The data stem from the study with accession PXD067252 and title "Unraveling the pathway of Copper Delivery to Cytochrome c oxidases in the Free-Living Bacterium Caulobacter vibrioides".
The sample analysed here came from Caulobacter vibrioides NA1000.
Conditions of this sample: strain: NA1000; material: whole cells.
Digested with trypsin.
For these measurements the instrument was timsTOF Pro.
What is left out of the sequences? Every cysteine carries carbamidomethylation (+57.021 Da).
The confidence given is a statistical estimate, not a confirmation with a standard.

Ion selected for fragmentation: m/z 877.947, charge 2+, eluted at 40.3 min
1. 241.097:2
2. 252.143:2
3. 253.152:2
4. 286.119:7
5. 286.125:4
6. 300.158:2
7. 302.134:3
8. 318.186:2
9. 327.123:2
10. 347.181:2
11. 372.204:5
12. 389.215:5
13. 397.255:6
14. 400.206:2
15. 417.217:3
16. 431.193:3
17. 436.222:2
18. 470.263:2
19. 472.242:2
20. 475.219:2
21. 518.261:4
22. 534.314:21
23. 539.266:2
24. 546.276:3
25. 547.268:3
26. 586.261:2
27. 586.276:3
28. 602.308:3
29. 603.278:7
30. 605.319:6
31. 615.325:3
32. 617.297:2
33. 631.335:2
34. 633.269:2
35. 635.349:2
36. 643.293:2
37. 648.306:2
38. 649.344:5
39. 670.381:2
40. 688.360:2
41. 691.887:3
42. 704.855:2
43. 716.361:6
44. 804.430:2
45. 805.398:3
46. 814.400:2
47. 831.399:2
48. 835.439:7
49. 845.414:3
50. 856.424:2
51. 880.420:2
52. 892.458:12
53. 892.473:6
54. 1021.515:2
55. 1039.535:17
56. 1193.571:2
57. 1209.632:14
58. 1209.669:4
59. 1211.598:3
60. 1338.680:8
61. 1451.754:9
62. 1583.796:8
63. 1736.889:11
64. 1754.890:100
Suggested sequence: ATMIEGLFGSVDHHLK
Reliability: 99%
Modifications: none
Calculated monoisotopic mass: 1753.8821 Da
Matched intensity: 67%
Backbone bonds with an ion: 10 of 15
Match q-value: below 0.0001
Protein: Acyl-CoA dehydrogenase, short-chain specific (CCNA_01369, A0A0H3C7X5)
Protein's organism: Caulobacter vibrioides
Fragment annotation:
y3: 397.255
y4: 534.314
y5: 649.344
y7: 835.439
y8: 892.458
y9: 1039.535
y11: 1209.632
y11++: 605.319
y12: 1338.680
y13: 1451.754
b4: 417.217
b6: 603.278
b7: 716.361
y5-H2O: 631.335
y9-H2O: 1021.515
b3-H2O: 286.119
b8-H2O: 845.414
p: 1754.890
int(SVD): 302.134
int(MIEG): 431.193
int(TMIE): 475.219